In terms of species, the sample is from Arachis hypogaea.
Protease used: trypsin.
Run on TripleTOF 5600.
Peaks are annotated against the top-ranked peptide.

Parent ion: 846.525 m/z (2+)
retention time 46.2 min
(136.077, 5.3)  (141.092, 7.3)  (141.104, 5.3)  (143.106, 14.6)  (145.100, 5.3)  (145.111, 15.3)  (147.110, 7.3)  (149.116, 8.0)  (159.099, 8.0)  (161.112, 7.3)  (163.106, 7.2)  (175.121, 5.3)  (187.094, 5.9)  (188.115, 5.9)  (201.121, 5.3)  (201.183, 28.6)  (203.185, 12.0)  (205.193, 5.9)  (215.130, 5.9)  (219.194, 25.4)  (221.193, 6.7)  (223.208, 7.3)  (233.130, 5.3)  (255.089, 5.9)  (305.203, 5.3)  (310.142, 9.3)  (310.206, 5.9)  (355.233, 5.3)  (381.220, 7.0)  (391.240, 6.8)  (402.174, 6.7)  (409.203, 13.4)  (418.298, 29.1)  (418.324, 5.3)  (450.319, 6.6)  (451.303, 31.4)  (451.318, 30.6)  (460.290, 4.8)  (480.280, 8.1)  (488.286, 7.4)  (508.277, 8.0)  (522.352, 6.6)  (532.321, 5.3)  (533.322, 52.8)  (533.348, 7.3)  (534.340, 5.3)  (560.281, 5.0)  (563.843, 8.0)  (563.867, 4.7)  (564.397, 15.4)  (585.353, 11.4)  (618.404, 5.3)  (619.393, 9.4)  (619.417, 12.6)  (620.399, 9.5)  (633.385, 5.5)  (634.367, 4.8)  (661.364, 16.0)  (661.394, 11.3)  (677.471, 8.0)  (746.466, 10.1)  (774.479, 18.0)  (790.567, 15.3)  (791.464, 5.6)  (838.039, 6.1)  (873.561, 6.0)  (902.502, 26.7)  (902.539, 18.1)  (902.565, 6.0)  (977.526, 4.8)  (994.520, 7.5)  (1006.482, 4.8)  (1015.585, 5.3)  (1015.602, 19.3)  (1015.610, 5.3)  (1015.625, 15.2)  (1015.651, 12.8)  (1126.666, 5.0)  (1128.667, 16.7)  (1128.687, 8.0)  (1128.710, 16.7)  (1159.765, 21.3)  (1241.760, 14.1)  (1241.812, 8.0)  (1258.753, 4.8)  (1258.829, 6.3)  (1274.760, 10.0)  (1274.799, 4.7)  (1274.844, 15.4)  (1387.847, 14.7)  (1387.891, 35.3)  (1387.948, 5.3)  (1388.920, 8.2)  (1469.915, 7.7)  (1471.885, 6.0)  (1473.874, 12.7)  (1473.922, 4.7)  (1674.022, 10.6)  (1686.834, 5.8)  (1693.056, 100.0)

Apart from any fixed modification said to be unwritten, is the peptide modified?
Yes, specifically an iTRAQ 8-plex tag on the N-terminus and an iTRAQ 8-plex tag on K9.

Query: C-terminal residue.
Lysine, K.

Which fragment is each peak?
355.233: LQL internal, 418.298: b1, 451.303: y5-NH3++, 451.318: y1, 533.322: b2, 564.397: y2, 633.385: a3, 661.394: b3, 677.471: y3, 746.466: a4, 774.479: b4, 790.567: y4, 838.039: prec-NH3++, 902.539: b5, 1015.610: b6, 1128.687: b7, 1159.765: y7, 1241.760: b8, 1274.799: y8

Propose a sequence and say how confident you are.
[iTRAQ8plex]-LDQLQLLLK[iTRAQ8plex] 99%